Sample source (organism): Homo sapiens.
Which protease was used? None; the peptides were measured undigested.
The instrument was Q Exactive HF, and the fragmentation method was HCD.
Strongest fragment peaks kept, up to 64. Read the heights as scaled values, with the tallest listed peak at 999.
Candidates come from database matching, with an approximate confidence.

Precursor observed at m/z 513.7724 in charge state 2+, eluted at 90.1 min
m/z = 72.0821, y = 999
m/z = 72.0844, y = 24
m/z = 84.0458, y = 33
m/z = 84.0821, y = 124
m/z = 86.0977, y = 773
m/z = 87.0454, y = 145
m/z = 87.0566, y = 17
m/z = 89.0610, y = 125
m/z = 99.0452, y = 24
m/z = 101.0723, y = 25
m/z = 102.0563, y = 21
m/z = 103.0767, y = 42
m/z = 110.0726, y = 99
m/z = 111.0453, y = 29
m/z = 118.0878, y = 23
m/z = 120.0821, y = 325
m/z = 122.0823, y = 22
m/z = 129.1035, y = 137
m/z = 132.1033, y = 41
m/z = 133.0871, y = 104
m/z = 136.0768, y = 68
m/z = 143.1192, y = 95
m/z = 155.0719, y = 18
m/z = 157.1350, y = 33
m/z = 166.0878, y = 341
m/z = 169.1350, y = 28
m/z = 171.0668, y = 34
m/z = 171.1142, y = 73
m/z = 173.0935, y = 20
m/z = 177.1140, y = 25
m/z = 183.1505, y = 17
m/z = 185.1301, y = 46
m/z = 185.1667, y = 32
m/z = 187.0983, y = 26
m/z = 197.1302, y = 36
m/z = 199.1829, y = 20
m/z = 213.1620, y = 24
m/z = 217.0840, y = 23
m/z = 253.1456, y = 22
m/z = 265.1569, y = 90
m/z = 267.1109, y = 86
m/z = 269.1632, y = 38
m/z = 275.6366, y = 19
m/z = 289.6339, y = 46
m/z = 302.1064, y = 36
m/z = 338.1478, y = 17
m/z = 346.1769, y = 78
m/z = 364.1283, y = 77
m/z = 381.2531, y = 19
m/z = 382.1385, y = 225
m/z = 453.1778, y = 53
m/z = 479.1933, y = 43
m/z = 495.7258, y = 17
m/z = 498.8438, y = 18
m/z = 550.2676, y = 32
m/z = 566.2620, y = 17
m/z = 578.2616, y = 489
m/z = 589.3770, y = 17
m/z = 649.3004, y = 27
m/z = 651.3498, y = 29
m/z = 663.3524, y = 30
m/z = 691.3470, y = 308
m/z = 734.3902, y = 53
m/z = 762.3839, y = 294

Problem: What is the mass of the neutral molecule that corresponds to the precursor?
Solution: Multiplying (m/z − 1.00728) by 2 gives a neutral mass of 1025.530 Da.

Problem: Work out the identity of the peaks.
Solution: y1 +F (166.09) | y2 +V (265.16) | b2 +HE (267.11) | b3 +D (382.14) | b4 +P (479.19) | b5 +V (578.26) | b5²⁺ (289.63) | b6 +I (691.35) | b6²⁺ (346.18) | b7 +A (762.38) | b3-H2O (364.13) | a5 (550.27) | a6 (663.35) | a7 (734.39) | int. AV-CO (143.12) | int. IA-CO (157.14) | int. PV-CO (169.14) | int. AV (171.11) | int. IA (185.13) | int. VI-CO (185.17) | int. PV (197.13) | int. VI (213.16) | int. PVIA (381.25) | Imm-V (72.08) | Imm-E-H2O (84.05) | Imm-L/I (86.10) | Imm-E (102.06) | Imm-H (110.07) | Imm-F (120.08)

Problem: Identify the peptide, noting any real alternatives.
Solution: {"HEDPVIAVF": 0.99}

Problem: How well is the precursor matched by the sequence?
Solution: Referenced to the computed m/z of 513.7664, the error is +11.7 ppm.

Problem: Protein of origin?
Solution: GATOR1 complex protein NPRL3 (NPRL3, Q12980), residues 556 to 564.